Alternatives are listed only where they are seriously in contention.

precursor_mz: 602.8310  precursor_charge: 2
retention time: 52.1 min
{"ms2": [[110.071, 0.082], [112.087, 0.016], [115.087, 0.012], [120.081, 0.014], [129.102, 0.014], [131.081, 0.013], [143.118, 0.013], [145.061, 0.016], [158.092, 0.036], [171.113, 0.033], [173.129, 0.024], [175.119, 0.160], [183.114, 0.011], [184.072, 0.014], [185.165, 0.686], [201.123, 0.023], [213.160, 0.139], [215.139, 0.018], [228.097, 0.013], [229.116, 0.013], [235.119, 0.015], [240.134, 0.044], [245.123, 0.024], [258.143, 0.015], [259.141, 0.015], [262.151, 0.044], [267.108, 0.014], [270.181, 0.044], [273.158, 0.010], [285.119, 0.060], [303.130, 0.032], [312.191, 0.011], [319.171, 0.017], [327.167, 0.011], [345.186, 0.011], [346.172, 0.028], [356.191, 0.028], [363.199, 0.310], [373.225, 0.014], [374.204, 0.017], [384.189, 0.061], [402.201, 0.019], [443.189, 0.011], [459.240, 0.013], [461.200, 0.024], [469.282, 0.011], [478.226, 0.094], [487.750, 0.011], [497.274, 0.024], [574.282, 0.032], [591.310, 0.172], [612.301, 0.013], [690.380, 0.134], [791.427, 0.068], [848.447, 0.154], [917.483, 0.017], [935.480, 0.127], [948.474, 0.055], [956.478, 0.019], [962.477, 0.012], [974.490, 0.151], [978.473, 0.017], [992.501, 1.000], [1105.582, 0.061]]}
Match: VIGSGTVLDTSR, confident, 99%
Monoisotopic mass: 1203.6459 Da | Mass error: +1.3 ppm | Cleavages seen: 11 of 11 | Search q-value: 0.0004 | Measured neutral mass: 1203.647 Da | Order not fixed by the main ion series: none
Interpreted peaks: 112.087 immonium R-NH3 | 143.118 int(IG-CO) | 145.061 int(GS) | 158.092 y1-NH3 | 171.113 int(IG) | 173.129 int(TV-CO) | 175.119 y1 | 183.114 int(TV-H2O) | 185.165 a2 | 201.123 int(TV) | 213.160 b2 | 229.116 int(LD) | 240.134 int(IGS-H2O) | 245.123 y2-NH3 | 258.143 int(IGS) | 262.151 y2 | 270.181 b3 | 303.130 int(GSGT) | 345.186 y3-H2O | 346.172 y3-NH3 | 363.199 y3 | 459.240 y9-H2O++ | 461.200 y4-NH3 | 478.226 y4 | 487.750 y10-H2O++ | 497.274 b6-H2O | 574.282 y5-NH3 | 591.310 y5 | 690.380 y6 | 791.427 y7 | 848.447 y8 | 935.480 y9 | 974.490 y10-H2O | 992.501 y10 | 1105.582 y11

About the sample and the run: Organism: Haloferax volcanii. The sample: material: cytoplasmic extract, nickel affinity eluate; extract: His6-tag co-affinity isolation, tryptic digest. The proteins had been digested by trypsin. The measurements used LTQ Orbitrap Velos as the mass spectrometer and HCD for fragmentation.